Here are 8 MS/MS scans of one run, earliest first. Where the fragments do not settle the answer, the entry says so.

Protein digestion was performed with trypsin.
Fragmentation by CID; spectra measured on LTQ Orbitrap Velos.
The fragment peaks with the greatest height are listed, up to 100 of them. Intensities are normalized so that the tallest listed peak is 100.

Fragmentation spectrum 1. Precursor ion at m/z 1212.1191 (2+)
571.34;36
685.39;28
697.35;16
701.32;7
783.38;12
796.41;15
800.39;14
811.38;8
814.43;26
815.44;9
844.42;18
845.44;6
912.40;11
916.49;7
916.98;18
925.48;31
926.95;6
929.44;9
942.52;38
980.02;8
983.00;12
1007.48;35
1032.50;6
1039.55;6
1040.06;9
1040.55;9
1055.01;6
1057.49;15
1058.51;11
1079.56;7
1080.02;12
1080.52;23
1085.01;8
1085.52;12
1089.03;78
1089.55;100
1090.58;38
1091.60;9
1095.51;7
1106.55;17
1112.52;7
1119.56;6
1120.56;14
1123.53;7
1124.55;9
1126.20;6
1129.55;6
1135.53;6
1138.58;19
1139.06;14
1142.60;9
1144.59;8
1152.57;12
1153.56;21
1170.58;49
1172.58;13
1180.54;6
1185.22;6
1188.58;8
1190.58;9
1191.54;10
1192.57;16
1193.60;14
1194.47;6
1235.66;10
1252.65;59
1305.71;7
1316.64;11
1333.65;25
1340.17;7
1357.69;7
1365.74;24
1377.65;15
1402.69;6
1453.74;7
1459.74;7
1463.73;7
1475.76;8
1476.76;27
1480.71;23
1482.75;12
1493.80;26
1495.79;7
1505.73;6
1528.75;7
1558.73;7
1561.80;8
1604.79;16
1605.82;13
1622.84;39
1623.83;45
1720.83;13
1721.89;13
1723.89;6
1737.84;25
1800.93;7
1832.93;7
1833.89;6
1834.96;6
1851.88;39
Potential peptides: {"MNVLDQVEQLYFKENPIDVK picked at isotope +1": "99%"}
Calculated mass: 2421.2250 Da
Matched intensity: 58%
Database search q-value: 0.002
Residues the ladder does not order: M1-V3, P16-D18
Fragment matches: y(5) at 571.34, y(6) at 685.39, b(6) at 701.32, b(7)-NH3 at 783.38, y(7)-H2O at 796.41, b(7) at 800.39, y(7) at 814.43, b(8)-NH3 at 912.40, y(15)-H2O^2 at 916.49, y(15)-NH3^2 at 916.98, y(15)^2 at 925.48, b(8) at 929.44, y(8) at 942.52, y(16)^2 at 983.00, y(17)^2 at 1039.55, y(17)^2 isotope at 1040.06, b(9) at 1057.49, b(18)-H2O^2 at 1080.02, b(18)-NH3^2 at 1080.52, b(18)^2 at 1089.03, b(19)-H2O^2 at 1129.55, b(19)^2 at 1138.58, b(10)-H2O at 1152.57, b(10)-NH3 at 1153.56, b(10) at 1170.58, y(10) at 1252.65, b(11)-NH3 at 1316.64, b(11) at 1333.65, y(11) at 1365.74, y(12)-H2O at 1475.76, y(12)-NH3 at 1476.76, b(12) at 1480.71, y(12) at 1493.80, y(13)-NH3 at 1605.82, y(13) at 1622.84, y(13) isotope at 1623.83, b(14)-NH3 at 1720.83, y(14) at 1721.89, b(14) at 1737.84, y(15)-NH3 at 1832.93, b(15)-H2O at 1833.89, b(15) at 1851.88

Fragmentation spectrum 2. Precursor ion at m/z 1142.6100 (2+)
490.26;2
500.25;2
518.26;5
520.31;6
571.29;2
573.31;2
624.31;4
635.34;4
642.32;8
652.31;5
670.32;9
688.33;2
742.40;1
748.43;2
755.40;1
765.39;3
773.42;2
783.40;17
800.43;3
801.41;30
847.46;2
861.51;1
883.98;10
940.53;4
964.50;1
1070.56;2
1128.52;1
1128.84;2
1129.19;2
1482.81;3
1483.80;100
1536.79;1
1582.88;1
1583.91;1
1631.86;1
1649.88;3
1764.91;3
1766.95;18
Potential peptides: {"FAAN[+0.9840]LPSVPPDELALLN[+0.9840]PYLK": "85%"}
Calculated mass: 2283.2039 Da
Error: +0.7 ppm
Matched intensity: 79%
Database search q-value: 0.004
Residues the ladder does not order: F1-N4, P6-S7, P9-A14, P18-K21
Fragment matches: a(5) at 490.26, b(5)-H2O at 500.25, b(5) at 518.26, y(4) at 520.31, y(5) at 635.34, y(13)^2 at 742.40, y(6) at 748.43, a(8) at 773.42, b(8)-H2O at 783.40, b(8) at 801.41, y(7) at 861.51, y(16)^2 at 883.98, y(17)^2 at 940.53, y(13) at 1483.80, b(15) at 1536.79, y(14) at 1582.88, b(16)-H2O at 1631.86, b(16) at 1649.88, b(17) at 1764.91, y(16) at 1766.95

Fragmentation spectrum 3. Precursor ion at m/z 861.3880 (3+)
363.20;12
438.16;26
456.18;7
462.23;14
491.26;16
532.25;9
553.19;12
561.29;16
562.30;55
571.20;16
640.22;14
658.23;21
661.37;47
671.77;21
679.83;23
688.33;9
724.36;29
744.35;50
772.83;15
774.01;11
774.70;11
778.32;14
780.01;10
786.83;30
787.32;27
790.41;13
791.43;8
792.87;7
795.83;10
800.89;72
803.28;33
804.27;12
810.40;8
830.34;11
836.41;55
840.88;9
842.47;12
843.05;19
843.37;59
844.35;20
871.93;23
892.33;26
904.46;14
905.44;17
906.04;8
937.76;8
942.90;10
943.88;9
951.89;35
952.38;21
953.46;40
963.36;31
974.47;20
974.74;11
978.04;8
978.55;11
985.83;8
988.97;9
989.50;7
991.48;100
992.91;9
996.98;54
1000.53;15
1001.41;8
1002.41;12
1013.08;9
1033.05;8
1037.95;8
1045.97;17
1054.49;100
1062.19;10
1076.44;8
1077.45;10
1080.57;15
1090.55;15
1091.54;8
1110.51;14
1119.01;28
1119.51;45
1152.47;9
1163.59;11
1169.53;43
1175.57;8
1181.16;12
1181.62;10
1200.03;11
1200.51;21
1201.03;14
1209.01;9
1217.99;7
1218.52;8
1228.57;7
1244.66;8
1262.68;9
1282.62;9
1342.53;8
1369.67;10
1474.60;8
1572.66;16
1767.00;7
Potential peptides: {"ENTEDSYAAIEHMVSNEVAQCLK picked at isotope +1": "99%"}
Calculated mass: 2580.1472 Da
Matched intensity: 58%
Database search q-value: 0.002
Residues the ladder does not order: E1-N2, H12-M13, C21-K23
Fragment matches: y(3) at 363.20, b(4)-H2O at 456.18, y(4) at 491.26, y(5) at 562.30, b(5)-H2O at 571.20, b(6)-H2O at 658.23, y(6) at 661.37, b(12)-H2O^2 at 671.77, y(12)^2 at 679.83, y(13)^2 at 744.35, b(14)-H2O^2 at 786.83, b(14)-NH3^2 at 787.32, y(7) at 790.41, y(14)^2 at 800.89, b(15)-H2O^2 at 830.34, y(15)^2 at 836.41, y(16)^2 at 871.93, b(8)-H2O at 892.33, y(8) at 904.46, b(17)-H2O^2 at 951.89, b(17)-NH3^2 at 952.38, y(17)^2 at 953.46, b(9)-H2O at 963.36, y(9) at 991.48, y(18)^2 at 996.98, y(19)-NH3^2 at 1045.97, y(19)^2 at 1054.49, y(10) at 1090.55, y(20)^2 at 1119.01, y(20)^2 isotope at 1119.51, b(21)-H2O^2 at 1152.47, y(21)^2 at 1169.53, b(22)-H2O^2 at 1209.01, b(14)-H2O at 1572.66

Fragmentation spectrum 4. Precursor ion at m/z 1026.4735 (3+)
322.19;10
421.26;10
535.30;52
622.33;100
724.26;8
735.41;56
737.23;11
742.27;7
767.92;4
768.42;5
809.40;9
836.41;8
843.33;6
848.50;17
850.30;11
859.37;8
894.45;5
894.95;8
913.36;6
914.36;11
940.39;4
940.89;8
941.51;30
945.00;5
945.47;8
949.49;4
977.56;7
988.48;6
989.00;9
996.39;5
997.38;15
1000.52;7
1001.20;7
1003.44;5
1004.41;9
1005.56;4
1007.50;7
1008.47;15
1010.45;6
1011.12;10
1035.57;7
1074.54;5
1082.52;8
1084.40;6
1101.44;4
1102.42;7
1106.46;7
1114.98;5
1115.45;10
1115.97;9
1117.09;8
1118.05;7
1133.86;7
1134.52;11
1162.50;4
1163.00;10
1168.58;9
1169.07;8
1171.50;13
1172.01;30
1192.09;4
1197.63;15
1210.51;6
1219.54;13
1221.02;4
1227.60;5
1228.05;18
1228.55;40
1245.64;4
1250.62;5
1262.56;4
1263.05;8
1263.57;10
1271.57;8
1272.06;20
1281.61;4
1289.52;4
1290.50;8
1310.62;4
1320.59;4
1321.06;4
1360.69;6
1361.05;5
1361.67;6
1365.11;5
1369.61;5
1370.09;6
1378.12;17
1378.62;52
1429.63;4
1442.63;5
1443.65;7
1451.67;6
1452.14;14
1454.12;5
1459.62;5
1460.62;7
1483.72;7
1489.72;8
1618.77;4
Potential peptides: {"Q[+0.9840]M[+15.9949]STNYTATSSTGLQEYYGEILSNVFR": "80%", "QM[+15.9949]STN[+0.9840]YTATSSTGLQEYYGEILSNVFR": "20%"}
Fragment matches for the leading candidate: y(2) at 322.19, y(3) at 421.26, y(4) at 535.30, y(5) at 622.33, b(6)-H2O at 724.26, y(6) at 735.41, b(6) at 742.27, y(13)^2 at 809.40, b(7) at 843.33, y(7) at 848.50, y(15)^2 at 894.45, y(15)^2 isotope at 894.95, b(8) at 914.36, y(8) at 977.56, y(17)^2 at 988.48, b(9)-H2O at 997.38, y(19)^2 at 1082.52, b(10) at 1102.42, y(20)^2 at 1118.05, y(21)^2 at 1168.58, y(10) at 1197.63, b(12) at 1290.50, y(11) at 1360.69, b(14)-H2O at 1442.63, b(14)-H2O isotope at 1443.65, b(14) at 1460.62, y(12) at 1489.72

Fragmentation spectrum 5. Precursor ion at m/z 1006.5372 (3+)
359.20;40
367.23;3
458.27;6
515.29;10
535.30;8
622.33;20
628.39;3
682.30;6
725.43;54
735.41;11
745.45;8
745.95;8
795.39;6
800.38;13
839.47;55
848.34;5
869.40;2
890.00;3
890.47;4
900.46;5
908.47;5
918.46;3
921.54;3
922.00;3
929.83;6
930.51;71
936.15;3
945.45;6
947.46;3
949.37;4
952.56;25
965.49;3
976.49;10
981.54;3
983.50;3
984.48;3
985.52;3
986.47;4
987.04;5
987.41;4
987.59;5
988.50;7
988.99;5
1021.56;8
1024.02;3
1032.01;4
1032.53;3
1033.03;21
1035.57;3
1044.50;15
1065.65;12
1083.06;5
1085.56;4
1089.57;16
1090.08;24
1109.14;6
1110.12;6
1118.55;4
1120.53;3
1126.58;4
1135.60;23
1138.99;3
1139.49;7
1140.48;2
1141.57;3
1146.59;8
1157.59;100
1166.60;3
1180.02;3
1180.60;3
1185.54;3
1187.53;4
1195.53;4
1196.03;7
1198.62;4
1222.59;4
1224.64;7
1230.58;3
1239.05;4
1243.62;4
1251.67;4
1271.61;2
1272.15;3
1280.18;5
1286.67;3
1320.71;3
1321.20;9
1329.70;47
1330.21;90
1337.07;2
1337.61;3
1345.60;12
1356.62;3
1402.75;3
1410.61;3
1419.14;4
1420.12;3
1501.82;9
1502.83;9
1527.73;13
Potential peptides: {"IVPVEDM[+15.9949]PFLPDGTPVDIILNPLGVPSR picked at isotope +1": "90%"}
Calculated mass: 3015.5991 Da
Matched intensity: 44%
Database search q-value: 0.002
Residues the ladder does not order: I1-V2, P3-M7, P8-F9, P11-T14, P15-I18, P26-R28
Fragment matches: y(3) at 359.20, internal PLGV at 367.23, y(4) at 458.27, y(5) at 515.29, y(6) at 628.39, y(7) at 725.43, y(14)^2 at 745.45, y(14)^2 isotope at 745.95, b(7) at 800.38, y(8) at 839.47, y(18)-NH3^2 at 922.00, y(18)^2 at 930.51, y(9) at 952.56, y(19)^2 at 987.04, b(9) at 1044.50, y(10) at 1065.65, b(10) at 1157.59, y(26)^2 at 1402.75, b(14) at 1527.73

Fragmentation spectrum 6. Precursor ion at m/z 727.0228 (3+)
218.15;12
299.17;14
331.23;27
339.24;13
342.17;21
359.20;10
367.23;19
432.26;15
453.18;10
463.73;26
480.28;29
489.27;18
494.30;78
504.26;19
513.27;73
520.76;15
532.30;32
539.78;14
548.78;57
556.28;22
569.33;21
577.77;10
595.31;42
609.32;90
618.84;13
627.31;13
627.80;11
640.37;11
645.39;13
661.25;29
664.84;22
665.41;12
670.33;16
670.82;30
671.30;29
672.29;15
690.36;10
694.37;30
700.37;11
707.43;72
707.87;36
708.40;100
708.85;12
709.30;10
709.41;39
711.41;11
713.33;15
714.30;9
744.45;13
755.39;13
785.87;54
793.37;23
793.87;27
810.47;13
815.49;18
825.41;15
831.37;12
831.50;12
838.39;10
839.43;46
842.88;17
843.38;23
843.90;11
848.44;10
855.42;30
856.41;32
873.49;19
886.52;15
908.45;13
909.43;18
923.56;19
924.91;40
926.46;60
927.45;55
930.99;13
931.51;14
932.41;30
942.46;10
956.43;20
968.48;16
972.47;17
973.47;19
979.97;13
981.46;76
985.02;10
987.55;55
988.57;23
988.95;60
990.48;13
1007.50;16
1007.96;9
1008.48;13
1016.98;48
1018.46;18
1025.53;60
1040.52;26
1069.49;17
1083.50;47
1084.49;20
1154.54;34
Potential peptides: {"EAQENVALAVADQ[+0.9840]MVDYLAK": "99%"}
Calculated mass: 2178.0515 Da
Error: -2.2 ppm
Matched intensity: 29%
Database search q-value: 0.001
Residues the ladder does not order: E1-V6, A7-L8, A19-K20
Fragment matches: y(2) at 218.15, y(3) at 331.23, y(4) at 494.30, y(10)^2 at 577.77, y(5) at 609.32, y(11)^2 at 627.31, b(6) at 671.30, y(6) at 708.40, b(8)-NH3 at 838.39, y(7) at 839.43, b(8) at 855.42, b(8) isotope at 856.41, b(9)-H2O at 908.45, b(9)-NH3 at 909.43, b(9) at 926.46, y(8) at 968.48, b(10)-H2O at 1007.50, b(10) at 1025.53, y(9) at 1083.50, y(10) at 1154.54

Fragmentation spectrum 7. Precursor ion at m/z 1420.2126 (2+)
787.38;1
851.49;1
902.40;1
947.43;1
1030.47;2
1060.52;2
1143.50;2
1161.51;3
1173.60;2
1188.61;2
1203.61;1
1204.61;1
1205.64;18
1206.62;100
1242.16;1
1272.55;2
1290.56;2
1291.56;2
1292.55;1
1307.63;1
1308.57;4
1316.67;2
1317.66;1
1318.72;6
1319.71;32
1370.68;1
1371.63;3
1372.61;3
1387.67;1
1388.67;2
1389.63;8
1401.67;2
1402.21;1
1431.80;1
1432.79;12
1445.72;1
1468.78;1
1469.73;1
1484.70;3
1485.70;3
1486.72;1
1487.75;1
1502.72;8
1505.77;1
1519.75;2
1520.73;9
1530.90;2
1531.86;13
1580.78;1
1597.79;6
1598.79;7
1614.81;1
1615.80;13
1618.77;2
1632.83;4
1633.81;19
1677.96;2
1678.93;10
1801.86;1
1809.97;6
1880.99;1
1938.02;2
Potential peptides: {"VQELSTEN[+0.9840]GAMFVLLPEETFTQ[+0.9840]IIK": "85%"}
Calculated mass: 2838.4249 Da
Error: -5.0 ppm
Matched intensity: 73%
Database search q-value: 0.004
Residues the ladder does not order: Q2-E7, P16-E18, T19-K25
Fragment matches: b(7) at 787.38, y(7) at 851.49, b(8) at 902.40, b(10) at 1030.47, b(11)-H2O at 1143.50, b(11) at 1161.51, y(10)-H2O at 1188.61, y(10) at 1206.62, b(12)-H2O at 1290.56, b(12)-H2O isotope at 1291.56, b(12) at 1308.57, y(11) at 1319.71, y(24)^2 at 1370.68, b(13)-H2O at 1389.63, y(12) at 1432.79, b(14)-H2O at 1502.72, b(14) at 1520.73, y(13) at 1531.86, b(15)-H2O at 1615.80, b(15) at 1633.81, y(14) at 1678.93, y(15) at 1809.97, y(16) at 1880.99, y(17) at 1938.02

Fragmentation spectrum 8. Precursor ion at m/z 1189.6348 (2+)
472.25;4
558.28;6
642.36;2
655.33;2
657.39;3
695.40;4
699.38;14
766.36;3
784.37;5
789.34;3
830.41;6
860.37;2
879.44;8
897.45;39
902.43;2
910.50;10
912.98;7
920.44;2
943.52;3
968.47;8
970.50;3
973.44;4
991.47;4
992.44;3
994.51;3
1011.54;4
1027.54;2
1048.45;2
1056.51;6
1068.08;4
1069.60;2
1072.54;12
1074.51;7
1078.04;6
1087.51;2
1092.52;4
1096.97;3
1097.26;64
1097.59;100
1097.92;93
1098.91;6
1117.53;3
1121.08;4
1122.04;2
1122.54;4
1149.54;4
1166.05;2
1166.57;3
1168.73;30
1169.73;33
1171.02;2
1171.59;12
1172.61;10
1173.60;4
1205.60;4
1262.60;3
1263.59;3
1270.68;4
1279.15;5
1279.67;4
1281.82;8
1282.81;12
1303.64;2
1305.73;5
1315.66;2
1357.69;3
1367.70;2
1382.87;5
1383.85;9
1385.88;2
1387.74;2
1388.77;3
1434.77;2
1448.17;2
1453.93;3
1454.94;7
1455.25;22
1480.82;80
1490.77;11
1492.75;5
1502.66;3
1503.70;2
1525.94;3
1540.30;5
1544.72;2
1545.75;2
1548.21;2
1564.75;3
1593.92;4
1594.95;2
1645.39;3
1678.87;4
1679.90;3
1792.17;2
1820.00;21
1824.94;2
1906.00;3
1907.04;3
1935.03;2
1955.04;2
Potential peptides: {"EILSDPEIPLVVELMGGLEPAR picked at isotope +1": "98%"}
Calculated mass: 2376.2610 Da
Matched intensity: 29%
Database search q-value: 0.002
Residues the ladder does not order: E1-I2, G17-L18, E19-R22
Fragment matches: y(4) at 472.25, b(5) at 558.28, y(6) at 642.36, b(6) at 655.33, y(7) at 699.38, b(7)-H2O at 766.36, b(7) at 784.37, y(8) at 830.41, b(8)-H2O at 879.44, b(8) at 897.45, y(17)^2 at 910.50, b(9) at 994.51, y(19)^2 at 1011.54, y(20)^2 at 1068.08, y(10) at 1072.54, y(12) at 1270.68, b(12) at 1305.73, b(13) at 1434.77, y(14) at 1480.82, y(15) at 1593.92, b(15) at 1678.87, y(17) at 1820.00, b(18) at 1906.00, y(18) at 1935.03